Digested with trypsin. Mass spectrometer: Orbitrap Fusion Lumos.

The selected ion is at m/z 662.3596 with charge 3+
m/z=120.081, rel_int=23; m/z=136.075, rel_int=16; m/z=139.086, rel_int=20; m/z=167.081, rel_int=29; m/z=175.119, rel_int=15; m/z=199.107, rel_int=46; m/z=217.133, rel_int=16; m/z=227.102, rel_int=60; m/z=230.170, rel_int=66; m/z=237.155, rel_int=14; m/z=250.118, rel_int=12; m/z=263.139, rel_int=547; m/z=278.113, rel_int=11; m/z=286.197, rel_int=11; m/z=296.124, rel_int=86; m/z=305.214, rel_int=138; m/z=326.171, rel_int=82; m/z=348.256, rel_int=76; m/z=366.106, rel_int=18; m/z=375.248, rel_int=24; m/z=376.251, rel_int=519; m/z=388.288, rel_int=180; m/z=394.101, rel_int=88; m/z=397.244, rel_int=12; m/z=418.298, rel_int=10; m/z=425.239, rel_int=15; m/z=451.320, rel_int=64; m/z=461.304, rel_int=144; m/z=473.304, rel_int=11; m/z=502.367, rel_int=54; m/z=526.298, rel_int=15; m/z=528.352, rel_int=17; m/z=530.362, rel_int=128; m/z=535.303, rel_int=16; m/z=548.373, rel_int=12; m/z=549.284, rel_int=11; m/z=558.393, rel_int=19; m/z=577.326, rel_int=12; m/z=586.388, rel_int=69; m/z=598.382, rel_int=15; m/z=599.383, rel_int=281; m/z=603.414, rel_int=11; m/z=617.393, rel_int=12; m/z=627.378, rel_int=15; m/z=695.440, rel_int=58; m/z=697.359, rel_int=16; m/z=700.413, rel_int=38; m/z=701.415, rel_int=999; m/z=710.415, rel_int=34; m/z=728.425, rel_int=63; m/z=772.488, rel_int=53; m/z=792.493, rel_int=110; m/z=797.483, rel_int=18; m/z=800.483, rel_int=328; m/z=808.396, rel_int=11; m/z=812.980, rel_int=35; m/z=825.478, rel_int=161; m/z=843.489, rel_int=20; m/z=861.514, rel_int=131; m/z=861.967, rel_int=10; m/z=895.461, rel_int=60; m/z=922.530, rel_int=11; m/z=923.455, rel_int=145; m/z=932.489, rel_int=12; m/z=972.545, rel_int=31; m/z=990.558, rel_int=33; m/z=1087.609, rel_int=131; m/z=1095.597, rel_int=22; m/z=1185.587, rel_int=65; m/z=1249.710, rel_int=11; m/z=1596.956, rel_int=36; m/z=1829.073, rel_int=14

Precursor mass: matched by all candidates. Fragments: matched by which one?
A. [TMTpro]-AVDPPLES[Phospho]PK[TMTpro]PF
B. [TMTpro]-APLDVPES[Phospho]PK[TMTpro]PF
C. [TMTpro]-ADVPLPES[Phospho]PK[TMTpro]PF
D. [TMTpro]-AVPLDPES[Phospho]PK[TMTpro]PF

The answer is B, [TMTpro]-APLDVPES[Phospho]PK[TMTpro]PF.

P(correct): 99%
Peak identities: y2 = 263.139, y3 = 695.440, y4 = 792.493, y7 = 1185.587, b1 = 376.251, b2 = 473.304, b3 = 586.388, b4 = 701.415, b5 = 800.483, b10^2 = 861.967, y5-98 = 861.514, y6-98 = 990.558, y7-98 = 1087.609, b8-98 = 1095.597, b10-98^2 = 812.980, a1 = 348.256, a3 = 558.393, a5 = 772.488, int. PE-28 = 199.107, int. PE = 227.102, int. PLD = 326.171, int. PES[Phospho] = 394.101, int. PLDV = 425.239, int. PK[TMTpro]-28 = 502.367, int. PK[TMTpro] = 530.362, int. S[Phospho]PK[TMTpro] = 697.359, int. PES[Phospho]PK[TMTpro] = 923.455, imm(F) = 120.081, tag ion = 305.214